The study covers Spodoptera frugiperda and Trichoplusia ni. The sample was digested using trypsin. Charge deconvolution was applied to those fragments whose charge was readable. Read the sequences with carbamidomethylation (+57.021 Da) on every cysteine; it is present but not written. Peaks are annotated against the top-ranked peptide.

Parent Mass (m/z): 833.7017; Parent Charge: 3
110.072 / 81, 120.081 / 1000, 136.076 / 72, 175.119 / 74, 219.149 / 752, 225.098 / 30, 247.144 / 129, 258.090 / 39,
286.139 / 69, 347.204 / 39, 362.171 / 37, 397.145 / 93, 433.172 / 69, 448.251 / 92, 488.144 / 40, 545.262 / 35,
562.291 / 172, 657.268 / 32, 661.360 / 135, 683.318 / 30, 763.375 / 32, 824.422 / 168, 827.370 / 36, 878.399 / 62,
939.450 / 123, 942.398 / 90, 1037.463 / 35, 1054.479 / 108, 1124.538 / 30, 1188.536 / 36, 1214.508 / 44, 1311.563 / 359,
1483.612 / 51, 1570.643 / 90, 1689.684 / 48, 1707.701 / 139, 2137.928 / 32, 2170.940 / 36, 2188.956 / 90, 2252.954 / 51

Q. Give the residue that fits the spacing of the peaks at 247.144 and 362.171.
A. The match is aspartate (D): gap 115.027, residue mass 115.027.

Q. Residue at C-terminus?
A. R (arginine).

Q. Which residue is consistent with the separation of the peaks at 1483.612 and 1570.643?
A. The step is 87.031; serine (S) has residue mass 87.032 and matches it.

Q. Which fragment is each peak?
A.
ion	m/z
y1	175.119
y3	347.204
y4	448.251
y5	562.291
y6	661.360
y7	824.422
y8	939.450
y9	1054.479
y10	1214.508
y11	1311.563
y13	1483.612
y14	1570.643
y15	1707.701
y19	2137.928
y20	2252.954
b2	247.144
b3	362.171
b11	1188.536
y5-NH3	545.262
y15-H2O	1689.684
y20-CH4SO	2188.956
b11-CH4SO	1124.538
a2	219.149
int. HS	225.098
int. PC	258.090
int. DGL	286.139
int. HSGD	397.145
int. DGLM(+15.99)	433.172
int. DPCN(+0.98)	488.144
immonium H	110.072
immonium F	120.081
immonium Y	136.076

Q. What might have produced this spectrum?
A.
  FVDGLM(+15.99)IHSGDPCN(+0.98)DYVNTATR	99%

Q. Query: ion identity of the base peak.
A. m/z 120.081 corresponds to immonium F, i.e. the immonium ion of phenylalanine.